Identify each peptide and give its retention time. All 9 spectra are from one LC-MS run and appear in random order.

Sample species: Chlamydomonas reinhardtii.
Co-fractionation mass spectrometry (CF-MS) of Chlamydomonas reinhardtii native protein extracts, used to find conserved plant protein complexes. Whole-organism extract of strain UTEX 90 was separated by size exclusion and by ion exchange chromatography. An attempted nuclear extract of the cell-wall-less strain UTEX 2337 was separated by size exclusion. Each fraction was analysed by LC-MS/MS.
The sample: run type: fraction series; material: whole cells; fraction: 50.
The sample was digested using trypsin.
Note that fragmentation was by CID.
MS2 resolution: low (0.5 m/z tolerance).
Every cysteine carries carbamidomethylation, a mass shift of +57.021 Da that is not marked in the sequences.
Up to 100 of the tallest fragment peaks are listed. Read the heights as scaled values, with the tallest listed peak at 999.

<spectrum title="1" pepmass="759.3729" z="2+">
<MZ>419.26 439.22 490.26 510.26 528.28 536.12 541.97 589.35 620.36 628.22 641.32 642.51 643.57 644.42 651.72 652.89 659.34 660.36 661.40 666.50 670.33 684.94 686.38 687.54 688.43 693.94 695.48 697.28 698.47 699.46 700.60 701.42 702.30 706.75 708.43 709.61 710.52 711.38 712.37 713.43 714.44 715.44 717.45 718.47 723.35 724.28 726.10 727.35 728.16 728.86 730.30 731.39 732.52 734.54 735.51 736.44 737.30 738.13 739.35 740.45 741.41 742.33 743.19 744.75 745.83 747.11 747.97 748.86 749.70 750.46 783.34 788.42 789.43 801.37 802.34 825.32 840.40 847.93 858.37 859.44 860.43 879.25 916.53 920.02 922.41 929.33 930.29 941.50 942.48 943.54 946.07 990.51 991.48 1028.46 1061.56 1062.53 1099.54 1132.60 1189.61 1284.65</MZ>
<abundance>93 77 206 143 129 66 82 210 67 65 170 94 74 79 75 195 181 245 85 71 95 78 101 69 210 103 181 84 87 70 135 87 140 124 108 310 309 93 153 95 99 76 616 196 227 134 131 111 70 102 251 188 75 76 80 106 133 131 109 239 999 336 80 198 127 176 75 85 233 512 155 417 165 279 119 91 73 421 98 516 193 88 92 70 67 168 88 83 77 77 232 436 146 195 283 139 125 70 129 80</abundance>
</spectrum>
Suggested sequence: AAGEGAAMAAGAVANASK
Confidence in the match: almost certain, 99%
Interpreted peaks: y(4) 419.26; y(5) 490.26; y(6) 589.35; y(7) 660.36; y(8) 717.45; y(9) 788.42; y(10) 859.44; y(11) 990.51; y(12) 1061.56; y(13) 1132.60; y(14) 1189.61; y(16)^2 688.43; b(7) 528.28; b(8) 659.34; b(9) 730.30; b(10) 801.37; b(11) 858.37; b(12) 929.33; b(13) 1028.46; b(14) 1099.54; b(16) 1284.65; b(6)-18 439.22; b(7)-18 510.26; b(8)-18 641.32; b(9)-18 712.37; b(10)-18 783.34; b(11)-18 840.40; parent-18^2 750.46; b(8)-18 13C 642.51; y(7) 13C 661.40; y(8) 13C 718.47; y(9) 13C 789.43; b(10) 13C 802.34; y(10) 13C 860.43; b(12) 13C 930.29; y(11) 13C 991.48; y(12) 13C 1062.53
RT (min): 32.8

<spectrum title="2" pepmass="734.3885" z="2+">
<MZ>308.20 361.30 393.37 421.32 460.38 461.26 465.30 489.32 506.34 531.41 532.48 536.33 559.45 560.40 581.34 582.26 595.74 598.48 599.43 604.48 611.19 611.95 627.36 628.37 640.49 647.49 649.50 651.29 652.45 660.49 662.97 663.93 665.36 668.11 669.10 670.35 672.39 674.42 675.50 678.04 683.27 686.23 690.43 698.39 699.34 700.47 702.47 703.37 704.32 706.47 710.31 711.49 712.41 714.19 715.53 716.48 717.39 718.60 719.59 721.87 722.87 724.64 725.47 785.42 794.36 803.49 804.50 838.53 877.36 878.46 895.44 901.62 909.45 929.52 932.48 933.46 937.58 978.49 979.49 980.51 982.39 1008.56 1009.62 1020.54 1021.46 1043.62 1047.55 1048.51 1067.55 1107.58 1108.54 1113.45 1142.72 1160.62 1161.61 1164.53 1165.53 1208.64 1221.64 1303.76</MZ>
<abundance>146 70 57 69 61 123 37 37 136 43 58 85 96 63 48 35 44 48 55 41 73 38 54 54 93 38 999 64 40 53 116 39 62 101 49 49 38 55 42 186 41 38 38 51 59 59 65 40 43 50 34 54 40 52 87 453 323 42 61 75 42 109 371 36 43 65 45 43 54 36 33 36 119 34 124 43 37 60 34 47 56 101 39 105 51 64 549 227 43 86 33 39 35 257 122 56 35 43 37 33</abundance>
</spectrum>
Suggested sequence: LGHIDEEDVVTLK
Confidence in the match: almost certain, 99%
Interpreted peaks: y(3) 361.30; y(4) 460.38; y(5) 559.45; y(6) 674.42; y(7) 803.49; y(8) 932.48; y(9) 1047.55; y(10) 1160.62; y(11)^2 649.50; y(12)^2 678.04; b(3) 308.20; b(4) 421.32; b(5) 536.33; b(6) 665.36; b(7) 794.36; b(8) 909.45; b(9) 1008.56; b(10) 1107.58; b(11) 1208.64; y(10)-18 1142.72; y(11)-18^2 640.49; b(12)-18 1303.76; parent-18^2 725.47; y(8) 13C 933.46; b(9) 13C 1009.62; y(9) 13C 1048.51; b(10) 13C 1108.54; y(10) 13C 1161.61
RT (min): 37.7

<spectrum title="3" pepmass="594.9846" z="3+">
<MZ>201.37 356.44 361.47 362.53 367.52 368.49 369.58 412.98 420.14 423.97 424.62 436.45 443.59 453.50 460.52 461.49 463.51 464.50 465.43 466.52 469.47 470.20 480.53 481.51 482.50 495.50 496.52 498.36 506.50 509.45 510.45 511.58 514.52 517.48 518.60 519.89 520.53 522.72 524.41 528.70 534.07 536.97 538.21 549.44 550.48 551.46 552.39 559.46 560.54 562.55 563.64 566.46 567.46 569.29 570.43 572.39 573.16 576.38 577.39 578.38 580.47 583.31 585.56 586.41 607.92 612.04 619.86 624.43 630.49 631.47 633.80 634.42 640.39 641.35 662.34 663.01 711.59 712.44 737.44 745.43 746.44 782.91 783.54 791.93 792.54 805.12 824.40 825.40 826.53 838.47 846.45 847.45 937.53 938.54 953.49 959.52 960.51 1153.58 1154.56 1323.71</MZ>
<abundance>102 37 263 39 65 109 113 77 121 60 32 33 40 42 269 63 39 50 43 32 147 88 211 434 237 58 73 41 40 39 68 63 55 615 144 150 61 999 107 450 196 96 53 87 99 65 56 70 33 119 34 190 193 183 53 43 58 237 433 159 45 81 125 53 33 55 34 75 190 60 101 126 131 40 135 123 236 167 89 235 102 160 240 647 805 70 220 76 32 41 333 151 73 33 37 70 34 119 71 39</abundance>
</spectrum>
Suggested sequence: AEPEAAAALLTDIGVWR
Confidence in the match: almost certain, 99%
Interpreted peaks: y(2) 361.47; y(4) 517.48; y(5) 630.49; y(6) 745.43; y(7) 846.45; y(8) 959.52; y(8)^2 480.53; y(9)^2 536.97; y(10)^2 572.39; y(11)^2 607.92; y(15)^2 791.93; b(2) 201.37; b(5) 498.36; b(6) 569.29; b(7) 640.39; b(8) 711.59; b(8)^2 356.44; b(9) 824.40; b(9)^2 412.98; b(10) 937.53; b(10)^2 469.47; b(11)^2 519.89; b(12) 1153.58; b(12)^2 577.39; b(13)^2 633.80; b(14) 1323.71; b(14)^2 662.34; b(16)^2 805.12; y(3) or b(10)-18^2 460.52; y(2) 13C 362.53; y(4) 13C 518.60; b(6) 13C 570.43; y(5) 13C 631.47; b(7) 13C 641.35; y(6) 13C 746.44; b(9) 13C 825.40; y(7) 13C 847.45; b(10) 13C 938.54; y(8) 13C 960.51; b(12) 13C 1154.56
RT (min): 58.9

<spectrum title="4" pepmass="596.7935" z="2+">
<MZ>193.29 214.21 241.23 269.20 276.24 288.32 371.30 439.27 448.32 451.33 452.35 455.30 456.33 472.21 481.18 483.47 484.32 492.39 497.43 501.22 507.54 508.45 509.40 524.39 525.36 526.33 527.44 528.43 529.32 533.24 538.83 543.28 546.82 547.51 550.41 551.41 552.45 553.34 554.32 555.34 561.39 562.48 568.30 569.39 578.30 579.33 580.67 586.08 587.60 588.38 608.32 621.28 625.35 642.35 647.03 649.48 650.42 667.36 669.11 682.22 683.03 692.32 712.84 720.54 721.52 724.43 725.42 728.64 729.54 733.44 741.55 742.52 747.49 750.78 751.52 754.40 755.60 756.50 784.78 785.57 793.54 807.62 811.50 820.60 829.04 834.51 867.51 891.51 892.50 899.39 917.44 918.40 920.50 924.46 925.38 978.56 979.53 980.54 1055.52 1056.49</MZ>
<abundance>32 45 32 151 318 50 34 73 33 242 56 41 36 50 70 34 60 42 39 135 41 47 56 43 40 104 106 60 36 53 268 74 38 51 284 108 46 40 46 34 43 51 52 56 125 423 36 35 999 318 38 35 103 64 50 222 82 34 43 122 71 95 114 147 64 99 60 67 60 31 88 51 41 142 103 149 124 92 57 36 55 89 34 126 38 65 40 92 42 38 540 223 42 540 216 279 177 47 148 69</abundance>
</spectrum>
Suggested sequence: HMGLSLYDTR
Confidence in the match: almost certain, 99%
Interpreted peaks: y(2) 276.24; y(4) 554.32; y(5) 667.36; y(6) 754.40; y(7) 867.51; y(8) 924.46; y(9) 1055.52; b(2) 269.20; b(4) 439.27; b(5) 526.33; b(8) 917.44; b(6)-18 621.28; b(8)-18 899.39; parent-18^2 587.60; b(8) 13C 918.40; y(8) 13C 925.38; y(9) 13C 1056.49
RT (min): 31.8

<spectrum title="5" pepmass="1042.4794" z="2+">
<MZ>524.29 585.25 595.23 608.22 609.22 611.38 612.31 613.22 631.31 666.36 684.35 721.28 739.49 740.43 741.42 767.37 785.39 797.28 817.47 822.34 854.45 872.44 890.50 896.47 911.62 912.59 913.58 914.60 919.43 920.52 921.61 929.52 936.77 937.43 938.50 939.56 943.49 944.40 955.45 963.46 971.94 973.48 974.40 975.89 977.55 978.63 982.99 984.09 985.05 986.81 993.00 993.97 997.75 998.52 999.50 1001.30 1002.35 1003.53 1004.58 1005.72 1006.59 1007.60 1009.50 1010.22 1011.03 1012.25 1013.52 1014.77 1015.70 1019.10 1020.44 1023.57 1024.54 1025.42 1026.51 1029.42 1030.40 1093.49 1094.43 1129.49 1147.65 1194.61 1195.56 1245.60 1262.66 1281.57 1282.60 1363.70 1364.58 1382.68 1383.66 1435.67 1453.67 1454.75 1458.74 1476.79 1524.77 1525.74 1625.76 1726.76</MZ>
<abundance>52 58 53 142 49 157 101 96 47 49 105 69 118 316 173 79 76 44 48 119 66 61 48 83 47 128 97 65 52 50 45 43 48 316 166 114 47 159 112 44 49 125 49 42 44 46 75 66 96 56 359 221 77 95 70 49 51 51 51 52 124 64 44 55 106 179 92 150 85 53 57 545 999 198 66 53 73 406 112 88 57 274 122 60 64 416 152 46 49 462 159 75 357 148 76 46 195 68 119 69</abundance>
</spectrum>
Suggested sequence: TGAGATTAATSTGVDTICASDR
Confidence in the match: almost certain, 99%
Interpreted peaks: y(5) 608.22; y(6) 721.28; y(7) 822.34; y(8) 937.43; y(10) 1093.49; y(11) 1194.61; y(12) 1281.57; y(13) 1382.68; y(14) 1453.67; y(15) 1524.77; y(16) 1625.76; y(17) 1726.76; b(8) 631.31; b(11) 890.50; b(14) 1147.65; b(15) 1262.66; b(16) 1363.70; b(17) 1476.79; y(8)-18 919.43; y(13)-18 1364.58; y(14)-18 1435.67; b(9)-18 684.35; b(10)-18 785.39; b(11)-18 872.44; b(12)-18 973.48; b(13)-18 1030.40; b(14)-18 1129.49; b(17)-18 1458.74; y(5) 13C 609.22; y(8) 13C 938.50; b(12)-18 13C 974.40; y(10) 13C 1094.43; y(11) 13C 1195.56; y(12) 13C 1282.60; y(13) 13C 1383.66; y(14) 13C 1454.75; y(15) 13C 1525.74
RT (min): 32.6

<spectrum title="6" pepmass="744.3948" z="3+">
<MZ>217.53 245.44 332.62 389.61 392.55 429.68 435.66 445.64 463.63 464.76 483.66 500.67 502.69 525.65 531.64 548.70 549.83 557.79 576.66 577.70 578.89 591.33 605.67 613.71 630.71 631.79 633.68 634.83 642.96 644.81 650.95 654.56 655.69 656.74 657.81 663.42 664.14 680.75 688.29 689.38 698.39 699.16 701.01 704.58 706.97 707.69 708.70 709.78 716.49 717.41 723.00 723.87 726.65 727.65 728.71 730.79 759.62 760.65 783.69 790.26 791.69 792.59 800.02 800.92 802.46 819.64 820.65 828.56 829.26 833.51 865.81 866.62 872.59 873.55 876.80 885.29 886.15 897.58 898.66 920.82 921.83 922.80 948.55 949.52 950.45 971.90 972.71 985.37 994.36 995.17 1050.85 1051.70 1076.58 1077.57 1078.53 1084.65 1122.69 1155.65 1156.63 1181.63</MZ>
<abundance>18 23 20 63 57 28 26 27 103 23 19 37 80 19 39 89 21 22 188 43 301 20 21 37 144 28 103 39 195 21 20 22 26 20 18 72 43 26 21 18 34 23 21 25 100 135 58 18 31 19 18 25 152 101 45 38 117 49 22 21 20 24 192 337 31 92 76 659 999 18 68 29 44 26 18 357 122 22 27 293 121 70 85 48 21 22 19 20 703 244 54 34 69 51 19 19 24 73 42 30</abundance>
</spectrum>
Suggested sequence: MLFALGWEKPWIEQIVDR
Confidence in the match: almost certain, 99%
Interpreted peaks: y(3) 389.61; y(4) 502.69; y(5) 630.71; y(6) 759.62; y(11)^2 706.97; y(12)^2 800.02; y(13)^2 828.56; y(14)^2 885.29; y(16)^2 994.36; y(17)^2 1050.85; b(2) 245.44; b(3) 392.55; b(4) 463.63; b(5) 576.66; b(6) 633.68; b(7) 819.64; b(8) 948.55; b(11)^2 680.75; b(14)^2 865.81; b(16)^2 971.90; a(5) 548.70; y(15)^2 or a(8) 920.82; b(4) 13C 464.76; b(5) 13C 577.70; y(5) 13C 631.79; b(6) 13C 634.83; y(6) 13C 760.65; b(8) 13C 949.52
RT (min): 59.0

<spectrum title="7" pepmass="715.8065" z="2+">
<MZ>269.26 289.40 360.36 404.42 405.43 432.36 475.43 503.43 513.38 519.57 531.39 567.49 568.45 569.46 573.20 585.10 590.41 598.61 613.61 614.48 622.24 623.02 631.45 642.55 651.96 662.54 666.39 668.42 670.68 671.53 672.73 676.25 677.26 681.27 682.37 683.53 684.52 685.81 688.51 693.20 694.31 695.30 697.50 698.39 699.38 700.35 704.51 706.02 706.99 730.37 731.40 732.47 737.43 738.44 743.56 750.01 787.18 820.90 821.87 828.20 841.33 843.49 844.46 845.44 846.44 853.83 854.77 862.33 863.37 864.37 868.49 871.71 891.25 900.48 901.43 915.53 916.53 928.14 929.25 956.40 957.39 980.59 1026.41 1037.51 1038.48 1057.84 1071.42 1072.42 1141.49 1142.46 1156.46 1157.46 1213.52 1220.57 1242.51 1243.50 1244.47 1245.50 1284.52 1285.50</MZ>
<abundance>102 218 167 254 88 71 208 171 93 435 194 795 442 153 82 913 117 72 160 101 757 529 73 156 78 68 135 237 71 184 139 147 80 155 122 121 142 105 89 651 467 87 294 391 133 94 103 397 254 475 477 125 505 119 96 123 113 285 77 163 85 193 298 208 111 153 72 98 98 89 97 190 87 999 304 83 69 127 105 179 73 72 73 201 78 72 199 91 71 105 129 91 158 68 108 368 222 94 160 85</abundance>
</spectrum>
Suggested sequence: FDMHYFDDAAAK
Confidence in the match: almost certain, 99%
Interpreted peaks: y(3) 289.40; y(4) 360.36; y(5) 475.43; y(6) 590.41; y(7) 737.43; y(8) 900.48; y(9) 1037.51; y(9)^2 519.57; y(10)^2 585.10; y(11)^2 642.55; b(4) 531.39; b(6) 841.33; b(7) 956.40; b(8) 1071.42; b(9) 1142.46; b(10) 1213.52; b(11) 1284.52; b(5)-18 676.25; a(5) 666.39; b(5)-18 13C 677.26; y(7) 13C 738.44; y(8) 13C 901.43; b(7) 13C 957.39; y(9) 13C 1038.48; b(8) 13C 1072.42; b(11) 13C 1285.50
RT (min): 44.4

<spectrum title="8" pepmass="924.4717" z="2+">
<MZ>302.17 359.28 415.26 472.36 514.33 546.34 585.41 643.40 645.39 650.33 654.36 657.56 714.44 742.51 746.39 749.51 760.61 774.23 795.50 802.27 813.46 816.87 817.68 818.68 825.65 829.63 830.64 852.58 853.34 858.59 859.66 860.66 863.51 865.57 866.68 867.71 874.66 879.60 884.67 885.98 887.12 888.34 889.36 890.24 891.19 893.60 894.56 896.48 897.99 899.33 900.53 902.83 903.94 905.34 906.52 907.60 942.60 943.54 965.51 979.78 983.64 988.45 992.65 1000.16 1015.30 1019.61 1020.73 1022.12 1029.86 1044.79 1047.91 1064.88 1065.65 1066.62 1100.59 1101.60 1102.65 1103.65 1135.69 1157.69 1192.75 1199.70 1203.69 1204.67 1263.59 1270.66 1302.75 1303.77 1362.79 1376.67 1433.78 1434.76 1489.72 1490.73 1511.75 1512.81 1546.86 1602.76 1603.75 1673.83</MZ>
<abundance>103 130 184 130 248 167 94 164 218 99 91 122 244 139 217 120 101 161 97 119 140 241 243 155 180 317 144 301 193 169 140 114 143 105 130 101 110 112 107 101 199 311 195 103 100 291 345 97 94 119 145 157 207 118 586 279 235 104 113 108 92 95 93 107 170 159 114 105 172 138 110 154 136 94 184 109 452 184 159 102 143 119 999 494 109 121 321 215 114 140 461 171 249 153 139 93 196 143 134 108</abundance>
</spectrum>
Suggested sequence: DWIMVTCIDELLLAR
Confidence in the match: almost certain, 99%
Interpreted peaks: y(3) 359.28; y(4) 472.36; y(5) 585.41; y(6) 714.44; y(7) 829.63; y(8) 942.60; y(9) 1102.65; y(10) 1203.69; y(11) 1302.75; y(12) 1433.78; y(13) 1546.86; b(2) 302.17; b(3) 415.26; b(4) 546.34; b(5) 645.39; b(6) 746.39; b(7) 906.52; b(8) 1019.61; b(10) 1263.59; b(11) 1376.67; b(12) 1489.72; b(13) 1602.76; b(14) 1673.83; b(7)-18 888.34; y(7) 13C 830.64; b(7)-18 13C 889.36; b(7) 13C 907.60; y(8) 13C 943.54; b(8) 13C 1020.73; y(9) 13C 1103.65; y(10) 13C 1204.67; y(11) 13C 1303.77; y(12) 13C 1434.76; b(12) 13C 1490.73; b(13) 13C 1603.75
RT (min): 63.6

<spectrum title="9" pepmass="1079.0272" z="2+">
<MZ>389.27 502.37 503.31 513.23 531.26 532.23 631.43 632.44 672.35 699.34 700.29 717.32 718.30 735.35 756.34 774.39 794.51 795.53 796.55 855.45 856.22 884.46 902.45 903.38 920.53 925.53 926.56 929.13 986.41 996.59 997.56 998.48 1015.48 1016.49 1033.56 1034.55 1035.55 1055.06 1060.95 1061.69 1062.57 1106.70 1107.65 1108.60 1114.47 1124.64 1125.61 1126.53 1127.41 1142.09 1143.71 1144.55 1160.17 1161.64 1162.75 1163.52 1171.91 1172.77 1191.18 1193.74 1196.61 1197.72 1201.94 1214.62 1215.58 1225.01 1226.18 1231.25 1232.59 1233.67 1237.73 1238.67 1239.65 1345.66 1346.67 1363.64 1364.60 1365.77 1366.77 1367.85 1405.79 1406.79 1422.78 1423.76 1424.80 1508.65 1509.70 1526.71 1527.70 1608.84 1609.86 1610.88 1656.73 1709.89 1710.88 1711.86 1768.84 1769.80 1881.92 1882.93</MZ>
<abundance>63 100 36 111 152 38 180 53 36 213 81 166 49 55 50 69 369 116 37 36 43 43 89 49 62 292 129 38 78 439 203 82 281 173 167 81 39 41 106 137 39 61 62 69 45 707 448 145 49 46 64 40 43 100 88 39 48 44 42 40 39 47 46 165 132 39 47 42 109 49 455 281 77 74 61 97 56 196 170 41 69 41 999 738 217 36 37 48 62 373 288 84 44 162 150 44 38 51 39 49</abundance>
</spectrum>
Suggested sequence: EGGGFTWGQIQAMYELLTR
Confidence in the match: almost certain, 99%
Interpreted peaks: y(3) 389.27; y(4) 502.37; y(5) 631.43; y(6) 794.51; y(7) 925.53; y(8) 996.59; y(9) 1124.64; y(10) 1237.73; y(11) 1365.77; y(12) 1422.78; y(13) 1608.84; y(14) 1709.89; y(14)^2 855.45; y(15)^2 929.13; b(7) 735.35; b(9) 920.53; b(10) 1033.56; b(11) 1161.64; b(12) 1232.59; b(13) 1363.64; b(14) 1526.71; b(16) 1768.84; b(17) 1881.92; y(9)-18 1106.70; y(9)-17 1107.65; y(12)-17 1405.79; b(6)-18 531.26; b(7)-18 717.32; b(8)-18 774.39; b(9)-18 902.45; b(10)-18 1015.48; b(11)-18 1143.71; b(12)-18 1214.62; b(13)-18 1345.66; b(14)-18 1508.65; b(14)-17 1509.70; y(4) 13C 503.31; y(5) 13C 632.44; y(6) 13C 795.53; y(7) 13C 926.56; y(8) 13C 997.56; b(10) 13C 1034.55; y(9) 13C 1125.61; b(11) 13C 1162.75; b(12) 13C 1233.67; y(10) 13C 1238.67; b(13) 13C 1364.60; y(11) 13C 1366.77; y(12)-17 13C 1406.79; y(12) 13C 1423.76; y(13) 13C 1609.86; y(14) 13C 1710.88; b(16) 13C 1769.80; b(17) 13C 1882.93
RT (min): 62.3